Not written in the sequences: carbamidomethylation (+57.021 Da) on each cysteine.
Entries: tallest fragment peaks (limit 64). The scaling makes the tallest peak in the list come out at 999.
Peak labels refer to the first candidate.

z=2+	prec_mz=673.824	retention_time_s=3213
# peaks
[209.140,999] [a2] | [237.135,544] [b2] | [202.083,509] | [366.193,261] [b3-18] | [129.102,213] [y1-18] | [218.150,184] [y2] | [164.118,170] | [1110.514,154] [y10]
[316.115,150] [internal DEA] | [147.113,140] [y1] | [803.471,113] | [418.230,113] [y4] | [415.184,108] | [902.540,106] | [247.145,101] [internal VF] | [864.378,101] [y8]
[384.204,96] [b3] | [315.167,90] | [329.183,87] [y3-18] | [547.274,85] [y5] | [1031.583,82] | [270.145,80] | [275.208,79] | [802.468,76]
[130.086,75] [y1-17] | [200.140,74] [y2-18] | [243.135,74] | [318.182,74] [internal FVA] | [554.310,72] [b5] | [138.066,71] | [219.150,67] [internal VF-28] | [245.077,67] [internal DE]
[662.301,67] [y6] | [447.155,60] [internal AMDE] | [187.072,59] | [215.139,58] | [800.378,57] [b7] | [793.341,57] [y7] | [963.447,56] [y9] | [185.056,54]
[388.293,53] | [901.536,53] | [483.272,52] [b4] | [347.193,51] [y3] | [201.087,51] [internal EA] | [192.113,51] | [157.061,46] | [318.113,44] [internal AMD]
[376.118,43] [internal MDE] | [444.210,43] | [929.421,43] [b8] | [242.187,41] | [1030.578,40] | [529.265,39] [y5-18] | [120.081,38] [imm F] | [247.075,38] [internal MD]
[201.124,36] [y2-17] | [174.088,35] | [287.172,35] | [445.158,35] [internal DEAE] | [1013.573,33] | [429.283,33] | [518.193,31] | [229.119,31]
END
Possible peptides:
* HVFVAMDEAEAK: 99%
PTMs: none; Formula: C59H91N15O19S; Matched intensity: 66%; Bond coverage: 10 of 11; Source protein: Valine--tRNA ligase (valS, Q8RHK3); Position in protein: 422-433; Organism: Fusobacterium nucleatum
Apparently also in the isolation window: SNIEVGEEVIKK [z=2] - 202.083 = b2 | 275.208 = y2 | 315.167 = b3 | 388.293 = y3 | 444.210 = b4 | 802.468 = y7 | 901.536 = y8 | 1030.578 = y9

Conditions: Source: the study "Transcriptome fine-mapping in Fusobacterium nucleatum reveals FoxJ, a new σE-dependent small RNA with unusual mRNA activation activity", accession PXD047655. Sample organism: Fusobacterium nucleatum subsp. nucleatum ATCC 23726. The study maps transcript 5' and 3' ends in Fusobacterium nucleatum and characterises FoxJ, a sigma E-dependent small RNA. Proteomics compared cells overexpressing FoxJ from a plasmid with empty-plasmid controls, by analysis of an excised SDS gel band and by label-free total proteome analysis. Sample details: strain: ATCC 23726; material: cells; genome: NZ_CP028109.1. Proteins were subjected to digestion with trypsin. Data were collected with HCD fragmentation on Orbitrap Fusion.